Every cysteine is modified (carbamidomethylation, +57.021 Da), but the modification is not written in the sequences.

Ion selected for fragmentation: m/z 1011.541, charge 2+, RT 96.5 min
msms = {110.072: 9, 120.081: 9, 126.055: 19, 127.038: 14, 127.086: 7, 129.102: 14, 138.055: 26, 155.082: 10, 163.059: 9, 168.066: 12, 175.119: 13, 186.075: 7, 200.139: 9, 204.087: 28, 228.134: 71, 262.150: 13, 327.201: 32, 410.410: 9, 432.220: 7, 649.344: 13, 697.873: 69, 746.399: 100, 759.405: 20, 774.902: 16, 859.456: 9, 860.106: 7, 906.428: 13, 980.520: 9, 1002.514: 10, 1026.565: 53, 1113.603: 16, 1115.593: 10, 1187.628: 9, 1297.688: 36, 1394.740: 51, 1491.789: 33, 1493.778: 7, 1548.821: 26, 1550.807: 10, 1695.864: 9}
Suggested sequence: VQVFGPPPSSPAVGNNVISR
P(correct): 99%
Mods: none | Chemical formula: C90H144N26O27 | Bonds covered: 11 of 19 | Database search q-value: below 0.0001 | Precursor neutral mass: 2021.067 Da | Order not shown by the fragments: V1-Q2, P8-S9, P11-V13, G14-I18
Labelled peaks: 175.119 (y1 +R); 262.150 (y2 +S); 759.405 (y7); 1026.565 (y10 +PAV); 1113.603 (y11 +S); 1297.688 (y13 +PS); 649.344 (y13++); 1394.740 (y14 +P); 697.873 (y14++); 1491.789 (y15 +P); 746.399 (y15++); 1548.821 (y16 +G); 774.902 (y16++); 1695.864 (y17 +F); 228.134 (b2 +VQ); 327.201 (b3 +V); 200.139 (a2); 127.086 (int(GP-CO)); 155.082 (int(GP)); 432.220 (int(QVFG)); 120.081 (F immonium)

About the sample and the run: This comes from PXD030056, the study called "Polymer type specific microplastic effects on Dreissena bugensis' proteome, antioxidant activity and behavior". Material from Dreissena rostriformis bugensis was analysed. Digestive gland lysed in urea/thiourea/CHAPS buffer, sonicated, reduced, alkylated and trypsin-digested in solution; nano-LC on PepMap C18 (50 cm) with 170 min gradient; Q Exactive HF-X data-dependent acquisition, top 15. Sample details: material: digestive gland. Proteins were cut into peptides with trypsin. MS used: Q Exactive HF-X.